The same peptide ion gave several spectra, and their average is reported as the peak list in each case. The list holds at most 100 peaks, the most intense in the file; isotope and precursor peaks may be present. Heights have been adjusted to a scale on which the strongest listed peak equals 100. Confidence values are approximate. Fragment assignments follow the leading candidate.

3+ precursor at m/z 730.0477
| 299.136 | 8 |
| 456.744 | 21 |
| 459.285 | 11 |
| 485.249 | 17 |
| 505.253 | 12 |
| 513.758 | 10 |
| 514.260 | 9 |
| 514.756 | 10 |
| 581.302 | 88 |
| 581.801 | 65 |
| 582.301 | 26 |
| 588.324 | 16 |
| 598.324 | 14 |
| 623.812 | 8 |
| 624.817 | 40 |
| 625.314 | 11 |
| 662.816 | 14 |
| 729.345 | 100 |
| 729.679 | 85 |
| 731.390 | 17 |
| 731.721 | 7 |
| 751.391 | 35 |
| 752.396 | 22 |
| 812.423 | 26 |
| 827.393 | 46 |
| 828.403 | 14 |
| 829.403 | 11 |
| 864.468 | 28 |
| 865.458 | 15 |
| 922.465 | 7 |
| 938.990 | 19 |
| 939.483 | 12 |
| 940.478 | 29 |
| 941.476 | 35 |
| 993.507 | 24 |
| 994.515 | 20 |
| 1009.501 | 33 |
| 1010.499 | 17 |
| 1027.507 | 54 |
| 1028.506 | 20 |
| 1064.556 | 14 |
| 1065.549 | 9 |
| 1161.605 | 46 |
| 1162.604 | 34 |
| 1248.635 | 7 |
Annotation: 459.285 [y4], 588.324 [y5 +E], 751.391 [y6 +Y], 864.468 [y7 +L], 993.507 [y8 +E], 1064.556 [y9 +A], 1161.605 [y10 +P], 581.302 [y10^2], 1248.635 [y11 +S], 624.817 [y11^2], 485.249 [b4], 598.324 [b5 +L], 827.393 [b7 +NN[+0.9840]], 940.478 [b8 +L], 1027.507 [b9 +S], 662.816 [b12^2 +PAE], 922.465 [b8-H2O], 1009.501 [b9-H2O], 505.253 [b9-H2O^2], 581.801 [y10^2 iso1], 582.301 [y10^2 iso2], 625.314 [y11^2 iso1], 752.396 [y6 iso1], 828.403 [b7 iso1], 829.403 [b7 iso2], 865.458 [y7 iso1], 994.515 [y8 iso1], 1010.499 [b9-H2O iso1], 1028.506 [b9 iso1], 1065.549 [y9 iso1], 1162.604 [y10 iso1]
Top hit: FTHVLNN[+0.9840]LSPAELYEQAIK 0.70; else FTHVLN[+0.9840]NLSPAELYEQAIK 0.30
Source protein: Phosphoenolpyruvate carboxykinase (ATP) (Q9SLZ0); Location: 144-162

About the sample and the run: The sample material stems from Zea mays. The fragments were produced by CID.